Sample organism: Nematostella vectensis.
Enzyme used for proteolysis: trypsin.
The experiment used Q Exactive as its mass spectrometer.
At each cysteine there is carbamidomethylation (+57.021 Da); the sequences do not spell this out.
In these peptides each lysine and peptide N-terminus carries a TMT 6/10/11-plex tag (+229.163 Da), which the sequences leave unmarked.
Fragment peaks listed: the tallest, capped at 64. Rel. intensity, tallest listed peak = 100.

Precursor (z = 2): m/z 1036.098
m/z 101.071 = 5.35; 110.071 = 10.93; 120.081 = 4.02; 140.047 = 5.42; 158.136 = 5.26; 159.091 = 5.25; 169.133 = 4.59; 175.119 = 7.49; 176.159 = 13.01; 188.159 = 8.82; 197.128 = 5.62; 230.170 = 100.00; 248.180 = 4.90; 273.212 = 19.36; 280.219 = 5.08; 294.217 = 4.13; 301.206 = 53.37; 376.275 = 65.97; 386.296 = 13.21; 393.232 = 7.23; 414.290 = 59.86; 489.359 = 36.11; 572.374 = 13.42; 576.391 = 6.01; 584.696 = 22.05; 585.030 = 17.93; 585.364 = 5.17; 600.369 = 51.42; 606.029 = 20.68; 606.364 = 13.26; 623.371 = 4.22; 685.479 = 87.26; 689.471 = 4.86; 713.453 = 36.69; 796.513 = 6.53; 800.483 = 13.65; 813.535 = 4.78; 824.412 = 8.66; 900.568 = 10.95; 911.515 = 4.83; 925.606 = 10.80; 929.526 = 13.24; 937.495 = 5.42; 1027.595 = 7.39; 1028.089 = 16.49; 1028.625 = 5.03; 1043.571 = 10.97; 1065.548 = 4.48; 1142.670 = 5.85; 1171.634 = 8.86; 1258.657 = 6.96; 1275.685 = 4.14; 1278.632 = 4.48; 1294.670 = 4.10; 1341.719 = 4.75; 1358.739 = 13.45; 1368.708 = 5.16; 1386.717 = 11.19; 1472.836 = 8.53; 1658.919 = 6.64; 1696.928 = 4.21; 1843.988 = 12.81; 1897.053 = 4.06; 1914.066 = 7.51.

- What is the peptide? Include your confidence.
  #1 ALWLSENQSQPVLK	0.99

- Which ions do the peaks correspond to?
  101.071 imm(Q); 159.091 imm(W); 169.133 int PV-CO; 197.128 int PV; 230.170 cleaved tag; 273.212 a1; 301.206 b1; 376.275 y1; 386.296 a2; 414.290 b2; 489.359 y2; 572.374 a3; 600.369 b3; 685.479 y4; 713.453 b4; 796.513 y5-NH3; 800.483 b5; 813.535 y5; 900.568 y6; 911.515 b6-H2O; 929.526 b6; 1028.625 y7; 1043.571 b7; 1142.670 y8; 1171.634 b8; 1258.657 b9; 1341.719 y10-NH3; 1358.739 y10; 1368.708 b10-H2O; 1386.717 b10

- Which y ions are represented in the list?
  y1, y2, y4, y5, y6, y7, y8 and y10.

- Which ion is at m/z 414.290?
  It is b2 at m/z 414.290: the first 2 residues (AL), charge 1+.